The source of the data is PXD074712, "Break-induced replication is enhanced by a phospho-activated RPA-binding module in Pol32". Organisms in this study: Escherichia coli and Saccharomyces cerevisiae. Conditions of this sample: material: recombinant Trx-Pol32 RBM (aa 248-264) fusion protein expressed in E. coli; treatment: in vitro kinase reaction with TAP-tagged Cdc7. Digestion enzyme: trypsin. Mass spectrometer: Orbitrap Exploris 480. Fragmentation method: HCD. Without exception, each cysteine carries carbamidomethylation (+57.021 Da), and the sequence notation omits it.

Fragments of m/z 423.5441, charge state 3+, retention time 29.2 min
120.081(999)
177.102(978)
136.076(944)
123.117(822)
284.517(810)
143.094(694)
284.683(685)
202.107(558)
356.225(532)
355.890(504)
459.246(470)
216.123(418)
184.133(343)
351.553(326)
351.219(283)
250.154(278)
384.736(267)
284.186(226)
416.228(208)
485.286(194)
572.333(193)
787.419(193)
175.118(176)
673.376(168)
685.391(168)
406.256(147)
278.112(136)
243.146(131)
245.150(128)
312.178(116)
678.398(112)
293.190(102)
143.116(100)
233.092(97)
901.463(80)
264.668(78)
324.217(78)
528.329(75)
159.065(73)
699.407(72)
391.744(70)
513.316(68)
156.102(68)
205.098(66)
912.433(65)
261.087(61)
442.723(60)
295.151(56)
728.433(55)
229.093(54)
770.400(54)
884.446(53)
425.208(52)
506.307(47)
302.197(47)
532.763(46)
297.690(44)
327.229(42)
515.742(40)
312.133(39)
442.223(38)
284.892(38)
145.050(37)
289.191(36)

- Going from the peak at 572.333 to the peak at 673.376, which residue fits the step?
  The step is 101.043; threonine (T) has residue mass 101.048 and matches it.

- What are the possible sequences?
  GFYNNTIFHR
Confidence in the match: 99%
Competing matches: n/a

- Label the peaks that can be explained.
  y1 (175.118); y2 (312.178); y3 (459.246); y4 (572.333); y5 (673.376); y6 (787.419); y7 (901.463); y8++ (532.763); b2 (205.098); y2-NH3 (295.151); y3-NH3 (442.223); y6-NH3 (770.400); y7-NH3 (884.446); y7-NH3++ (442.723); a2 (177.102); immonium F (120.081); immonium Y (136.076)

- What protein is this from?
  Peptidyl-prolyl cis-trans isomerase B (ppiB, P23869, Escherichia coli), residues 34 to 43.

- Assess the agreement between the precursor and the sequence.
  Referenced to the computed m/z of 423.5439, the error is +0.5 ppm.